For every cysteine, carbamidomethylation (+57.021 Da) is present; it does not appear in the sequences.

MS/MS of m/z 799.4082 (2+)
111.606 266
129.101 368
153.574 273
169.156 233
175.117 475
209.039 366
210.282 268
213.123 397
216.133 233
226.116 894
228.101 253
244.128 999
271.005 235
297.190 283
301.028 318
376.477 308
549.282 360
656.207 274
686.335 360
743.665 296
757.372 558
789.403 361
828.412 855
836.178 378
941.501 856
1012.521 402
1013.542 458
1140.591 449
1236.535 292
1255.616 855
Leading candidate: AATVDQAIAAHCTIR
Reliability: 99%
Monoisotopic mass: 1596.8042 Da; Precursor mass error: -1.5 ppm; Explained intensity: 56%; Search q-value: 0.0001; Source protein: Triosephosphate isomerase (tpiA, A0A0K2G987); Position in protein: 178-192; Species: Nitrospira moscoviensis
Fragment matches:
111.606 266 ?
129.101 368 ?
153.574 273 ?
169.156 233 ?
175.117 475 y1
209.039 366 ?
210.282 268 ?
213.123 397 ?
216.133 233 a3
226.116 894 b3-H2O
228.101 253 ?
244.128 999 b3
271.005 235 ?
297.190 283 ?
301.028 318 ?
376.477 308 ?
549.282 360 y4
656.207 274 ?
686.335 360 y5
743.665 296 ?
757.372 558 y6
789.403 361 ?
828.412 855 y7
836.178 378 ?
941.501 856 y8
1012.521 402 y9
1013.542 458 ?
1140.591 449 y10
1236.535 292 ?
1255.616 855 y11

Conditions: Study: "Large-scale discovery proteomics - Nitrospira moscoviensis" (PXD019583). Source species: Nitrospira moscoviensis. Experimental condition: run type: fraction series; strain: M-1; genome: NZ_CP011801.1; material: cells; medium: NOB mineral salts medium with nitrite; setting: membrane bioreactor, steady state; extract: soluble protein fraction, high pH reversed-phase fractionated; fraction: high pH fraction 4. Digestion of the proteins employed trypsin. For these measurements the instrument was Q Exactive.